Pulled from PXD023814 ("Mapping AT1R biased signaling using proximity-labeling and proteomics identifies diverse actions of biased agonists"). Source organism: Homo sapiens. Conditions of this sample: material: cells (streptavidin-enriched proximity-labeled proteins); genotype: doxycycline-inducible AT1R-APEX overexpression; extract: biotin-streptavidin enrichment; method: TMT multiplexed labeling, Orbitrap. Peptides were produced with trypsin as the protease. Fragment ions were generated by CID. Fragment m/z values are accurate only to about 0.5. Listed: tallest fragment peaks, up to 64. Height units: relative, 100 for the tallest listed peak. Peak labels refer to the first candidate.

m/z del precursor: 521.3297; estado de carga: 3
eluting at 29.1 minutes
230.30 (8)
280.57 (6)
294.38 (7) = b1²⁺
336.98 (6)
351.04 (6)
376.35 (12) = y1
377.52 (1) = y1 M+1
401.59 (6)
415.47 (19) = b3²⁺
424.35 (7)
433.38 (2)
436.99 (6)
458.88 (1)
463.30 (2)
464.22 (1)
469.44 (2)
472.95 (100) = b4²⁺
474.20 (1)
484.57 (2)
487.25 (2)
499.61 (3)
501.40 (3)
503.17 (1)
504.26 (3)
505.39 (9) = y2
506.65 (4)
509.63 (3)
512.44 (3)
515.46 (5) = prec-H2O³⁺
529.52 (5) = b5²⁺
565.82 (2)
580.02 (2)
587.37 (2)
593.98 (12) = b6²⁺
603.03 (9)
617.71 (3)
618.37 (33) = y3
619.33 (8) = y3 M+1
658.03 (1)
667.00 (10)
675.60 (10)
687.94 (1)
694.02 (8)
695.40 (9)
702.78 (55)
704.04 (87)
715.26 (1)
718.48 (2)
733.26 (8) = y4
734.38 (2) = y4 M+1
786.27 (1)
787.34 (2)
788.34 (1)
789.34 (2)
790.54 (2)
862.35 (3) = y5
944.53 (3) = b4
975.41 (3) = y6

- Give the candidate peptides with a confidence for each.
  (+229.16)-K(+229.16)IEDLEK(+229.16)
Certainty: 90%

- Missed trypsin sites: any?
  1 missed, following K1.

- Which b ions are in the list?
  b1, b3, b4, b5 and b6.

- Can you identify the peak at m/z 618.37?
  Ion: y3. m/z: 618.37. Corresponds to the last 3 residues (LEK), charge 1+.